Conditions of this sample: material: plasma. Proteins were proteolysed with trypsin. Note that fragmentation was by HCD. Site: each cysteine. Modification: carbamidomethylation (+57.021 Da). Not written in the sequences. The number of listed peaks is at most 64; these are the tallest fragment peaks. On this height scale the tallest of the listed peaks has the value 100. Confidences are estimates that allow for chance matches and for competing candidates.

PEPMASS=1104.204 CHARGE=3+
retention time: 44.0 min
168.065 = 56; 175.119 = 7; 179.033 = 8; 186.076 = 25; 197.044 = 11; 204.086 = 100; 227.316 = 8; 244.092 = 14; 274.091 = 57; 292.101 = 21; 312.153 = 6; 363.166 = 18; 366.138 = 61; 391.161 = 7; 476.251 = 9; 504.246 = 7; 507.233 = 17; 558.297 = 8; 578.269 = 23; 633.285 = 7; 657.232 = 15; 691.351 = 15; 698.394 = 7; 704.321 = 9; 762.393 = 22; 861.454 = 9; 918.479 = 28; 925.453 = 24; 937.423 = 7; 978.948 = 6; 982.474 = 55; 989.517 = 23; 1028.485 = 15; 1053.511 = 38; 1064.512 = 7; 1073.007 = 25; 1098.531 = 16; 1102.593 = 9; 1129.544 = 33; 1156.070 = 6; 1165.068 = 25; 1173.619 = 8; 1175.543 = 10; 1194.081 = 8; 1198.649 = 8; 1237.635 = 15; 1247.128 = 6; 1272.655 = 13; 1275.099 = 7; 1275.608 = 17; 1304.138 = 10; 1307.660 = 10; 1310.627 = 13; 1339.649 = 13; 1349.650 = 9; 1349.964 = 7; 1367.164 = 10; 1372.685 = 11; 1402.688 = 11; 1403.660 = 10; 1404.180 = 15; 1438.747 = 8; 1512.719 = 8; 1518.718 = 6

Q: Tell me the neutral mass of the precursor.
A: 3309.590 Da [(m/z − 1.00728) × 3].

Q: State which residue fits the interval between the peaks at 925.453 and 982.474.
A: Between the peaks lies a gap of 57.021, matching glycine (G), for which the residue mass is 57.021.

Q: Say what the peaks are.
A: 982.474 y9 | 1053.511 y10 | 1129.544 b20^2+ | 918.479 y9-64 | 1165.068 b21^2+ | 1073.007 b19^2+ | 925.453 y8 | 989.517 y10-64 | 578.269 y5 | 762.393 y7 | 363.166 a4 | 507.233 y4 | 1275.608 b23^2+ 13C | 1098.531 parent-17^3+ | 691.351 y6 | 1028.485 b18-18^2+ | 1404.180 y25^2+ | 1237.635 y12 | 244.092 b3 | 1310.627 b24^2+ | 1339.649 y24^2+ | 1402.688 b26^2+ | 1307.660 y24-64^2+ | 1367.164 b25^2+ | 1304.138 y23^2+ | 1102.593 y11-64 | 704.321 b7 | 861.454 y8-64 | 476.251 a5 | 937.423 b16^2+ | 698.394 y7-64 | 175.119 y1 | 1275.099 b23^2+ | 391.161 b4 | 504.246 b5 | 633.285 b6 | 1247.128 y22^2+ | 978.948 b17-18^2+ | 1156.070 b21-18^2+

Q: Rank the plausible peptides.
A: AGDFLEANYMNLQRSYTVAIAGYALAQM(ox)GR
Estimated probability: 99%

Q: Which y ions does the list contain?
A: y1, y4, y5, y6, y7, y8, y9, y10, y12, y22, y23, y24 and y25.